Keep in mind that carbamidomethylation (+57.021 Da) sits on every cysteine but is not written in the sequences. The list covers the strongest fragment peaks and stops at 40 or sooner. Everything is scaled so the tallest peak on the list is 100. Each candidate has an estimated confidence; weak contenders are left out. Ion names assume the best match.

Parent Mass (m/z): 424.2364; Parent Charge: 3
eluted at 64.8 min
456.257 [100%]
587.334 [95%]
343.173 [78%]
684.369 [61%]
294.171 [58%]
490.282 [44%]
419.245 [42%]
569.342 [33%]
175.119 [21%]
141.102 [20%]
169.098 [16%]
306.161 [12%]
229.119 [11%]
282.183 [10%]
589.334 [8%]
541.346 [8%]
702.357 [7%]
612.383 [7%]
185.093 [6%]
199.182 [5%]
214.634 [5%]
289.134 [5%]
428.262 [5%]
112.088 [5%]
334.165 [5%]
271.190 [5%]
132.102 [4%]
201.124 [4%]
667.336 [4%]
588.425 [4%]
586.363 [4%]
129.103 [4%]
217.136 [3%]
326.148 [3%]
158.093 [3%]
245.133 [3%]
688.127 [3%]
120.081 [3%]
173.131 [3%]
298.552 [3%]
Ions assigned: 456.257 b4, 587.334 y5, 343.173 b3, 684.369 b6, 294.171 y5++, 490.282 y4, 419.245 y3, 569.342 b5, 175.119 y1, 141.102 int PA-CO, 169.098 int PA, 306.161 y2, 229.119 int DI, 282.183 int PAL, 541.346 a5, 702.357 y6, 289.134 y2-NH3, 428.262 a4, 112.088 immonium R-NH3, 201.124 int DI-CO, 667.336 b6-NH3, 217.136 int LM-CO, 326.148 b3-NH3, 158.093 y1-NH3, 245.133 int LM
Assignment: RADILDPALMR
How sure: 0.99
Modifications: none | Error: +0.8 ppm | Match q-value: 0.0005 | Protein match: AAA+ ATPase domain-containing protein (AXG93_862s1010, A0A176WJA4) | Residues: 319-329 | Protein's organism: Marchantia polymorpha | Cleavage: one end was not made by the enzyme | Residues whose order the peaks leave open: R1-D3

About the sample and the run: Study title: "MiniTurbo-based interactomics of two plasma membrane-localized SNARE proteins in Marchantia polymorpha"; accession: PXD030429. This one is from Marchantia polymorpha. The protease used was trypsin. Instrument = Q Exactive; fragmentation = HCD.